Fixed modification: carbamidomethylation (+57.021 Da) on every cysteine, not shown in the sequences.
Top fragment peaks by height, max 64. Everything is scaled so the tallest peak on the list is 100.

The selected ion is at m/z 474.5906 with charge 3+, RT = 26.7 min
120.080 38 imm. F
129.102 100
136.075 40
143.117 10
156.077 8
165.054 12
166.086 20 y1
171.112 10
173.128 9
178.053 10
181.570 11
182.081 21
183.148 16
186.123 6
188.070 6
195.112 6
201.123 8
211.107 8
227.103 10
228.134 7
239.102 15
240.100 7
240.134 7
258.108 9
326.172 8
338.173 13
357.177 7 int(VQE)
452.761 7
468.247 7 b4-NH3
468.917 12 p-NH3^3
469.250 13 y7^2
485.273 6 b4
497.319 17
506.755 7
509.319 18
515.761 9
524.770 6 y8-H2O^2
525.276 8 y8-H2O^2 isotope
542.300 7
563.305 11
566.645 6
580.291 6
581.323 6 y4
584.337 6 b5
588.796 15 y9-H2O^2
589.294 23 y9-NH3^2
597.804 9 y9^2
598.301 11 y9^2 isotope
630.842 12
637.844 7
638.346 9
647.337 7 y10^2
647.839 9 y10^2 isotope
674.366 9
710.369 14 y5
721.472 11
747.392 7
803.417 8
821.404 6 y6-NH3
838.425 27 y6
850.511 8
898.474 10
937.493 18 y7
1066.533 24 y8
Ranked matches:
1. KVQEVQERKMF: 0.99
Formula: C62H104N18O18S
Share of listed intensity explained: 36%
Bonds covered: 8 of 10
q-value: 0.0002
Neutral mass: 1420.750 Da
Stretches of unproven order: R8-M10

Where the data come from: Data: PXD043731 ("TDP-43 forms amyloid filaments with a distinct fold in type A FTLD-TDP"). Derived from Homo sapiens. Digestion of the proteins employed chymotrypsin. For these measurements the instrument was Orbitrap Eclipse and fragmentation was done by HCD.